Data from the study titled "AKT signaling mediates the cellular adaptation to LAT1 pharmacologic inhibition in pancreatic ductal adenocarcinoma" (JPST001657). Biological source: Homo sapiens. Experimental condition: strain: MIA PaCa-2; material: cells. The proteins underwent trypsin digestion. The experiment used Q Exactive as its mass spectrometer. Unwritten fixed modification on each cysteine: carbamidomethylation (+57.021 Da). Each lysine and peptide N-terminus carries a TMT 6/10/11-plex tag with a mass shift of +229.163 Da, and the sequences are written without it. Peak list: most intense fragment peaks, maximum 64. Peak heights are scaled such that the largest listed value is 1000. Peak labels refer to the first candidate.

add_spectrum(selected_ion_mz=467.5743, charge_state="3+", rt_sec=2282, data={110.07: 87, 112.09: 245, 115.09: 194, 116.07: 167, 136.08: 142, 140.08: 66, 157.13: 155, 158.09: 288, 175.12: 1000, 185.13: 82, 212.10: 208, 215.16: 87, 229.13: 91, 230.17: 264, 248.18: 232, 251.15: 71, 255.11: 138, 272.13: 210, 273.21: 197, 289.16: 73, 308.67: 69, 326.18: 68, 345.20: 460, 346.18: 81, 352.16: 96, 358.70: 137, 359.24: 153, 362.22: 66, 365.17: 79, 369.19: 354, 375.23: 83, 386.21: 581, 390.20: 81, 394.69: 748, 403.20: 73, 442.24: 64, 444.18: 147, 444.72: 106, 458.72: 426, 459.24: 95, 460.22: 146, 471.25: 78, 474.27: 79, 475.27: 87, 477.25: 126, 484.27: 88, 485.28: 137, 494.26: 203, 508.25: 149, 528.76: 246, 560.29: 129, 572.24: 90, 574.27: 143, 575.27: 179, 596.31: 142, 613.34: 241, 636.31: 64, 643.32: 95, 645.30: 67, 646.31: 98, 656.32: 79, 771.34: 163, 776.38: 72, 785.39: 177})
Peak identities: 175.12 y1+ +R, 289.16 y2+ +N, 386.21 y3+ +P, 485.28 y4+ +V, 613.34 y5+ +Q, 785.39 y7+ +GD, 471.25 y8++ +R, 528.76 y9++ +D, 345.20 b1+ +N(+0.98), 460.22 b2+ +D, 308.67 b3++ +R, 394.69 b5++ +GD, 458.72 b6++ +Q, 508.25 b7++ +V, 158.09 y1-NH3+, 272.13 y2-NH3+, 369.19 y3-NH3+, 596.31 y5-NH3+, 656.32 b4-NH3+, 771.34 b5-NH3+, 212.10 PN internal, 444.18 DRGD internal, 112.09 imm R-NH3, 230.17 tag ion
Suggested sequence: N(+0.98)DRGDQVPNR
How sure: confident, 99%
Precursor mass error: +0.3 ppm
Bonds covered: 8 of 9
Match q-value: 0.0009